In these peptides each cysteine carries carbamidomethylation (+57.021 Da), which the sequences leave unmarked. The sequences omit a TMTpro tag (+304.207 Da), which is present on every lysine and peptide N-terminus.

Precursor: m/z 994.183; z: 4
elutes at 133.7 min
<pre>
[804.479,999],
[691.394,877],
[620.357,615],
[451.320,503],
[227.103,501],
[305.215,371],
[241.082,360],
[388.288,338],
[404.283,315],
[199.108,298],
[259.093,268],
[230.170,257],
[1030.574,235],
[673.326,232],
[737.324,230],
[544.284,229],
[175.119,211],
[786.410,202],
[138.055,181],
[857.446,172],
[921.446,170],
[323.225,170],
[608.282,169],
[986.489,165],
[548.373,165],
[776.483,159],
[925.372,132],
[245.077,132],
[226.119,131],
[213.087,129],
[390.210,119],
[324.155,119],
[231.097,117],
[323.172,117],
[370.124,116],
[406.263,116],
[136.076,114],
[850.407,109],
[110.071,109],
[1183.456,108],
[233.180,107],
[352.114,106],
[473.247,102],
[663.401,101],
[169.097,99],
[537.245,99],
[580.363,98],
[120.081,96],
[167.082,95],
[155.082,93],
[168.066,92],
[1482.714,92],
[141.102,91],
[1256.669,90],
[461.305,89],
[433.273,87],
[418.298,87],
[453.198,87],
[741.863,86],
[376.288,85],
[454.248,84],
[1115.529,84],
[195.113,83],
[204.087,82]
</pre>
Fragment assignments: y1 +R (175.119) | y3 +QS (390.210) | y4 +M(+15.99) (537.245) | y5 +A (608.282) | y6 +E (737.324) | y7 +L (850.407) | y8 +A (921.446) | b1 +V (404.283) | b3 +TD (620.357) | b4 +A (691.394) | b5 +L (804.479) | b7 +PE (1030.574) | b9 +PE (1256.669) | y4-64 (473.247) | y5-64 (544.284) | y6-64 (673.326) | y7-64 (786.410) | y8-64 (857.446) | y9-64 (986.489) | y10-64 (1115.529) | a1 (376.288) | a4 (663.401) | a5 (776.483) | internal PGA (226.119) | internal PPGA (323.172) | internal PEP (324.155) | internal PEPE (453.198) | whole tag (305.215)
Top hit: VTDALPEPEPPGAM(+15.99)AAS(+79.97)EDEEEEEEALEAM(+15.99)QSR 90%
Modified residues: oxidation on M14, phosphorylation on S17 and oxidation on M30
Molecular formula: C154[13C]7H255N38[15N]2O70PS2
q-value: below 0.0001
Source protein: Charged multivesicular body protein 3 (CHMP3, Q9Y3E7)
Location: 184-216
Protein's organism: Homo sapiens
Measured neutral mass: 3972.703 Da

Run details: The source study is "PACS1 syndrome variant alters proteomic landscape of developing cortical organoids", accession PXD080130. Source organism: Homo sapiens. Sample conditions: material: cortical organoids. enzyme=trypsin. Mass spectrometer: Orbitrap Fusion Lumos. Fragmentation method: HCD.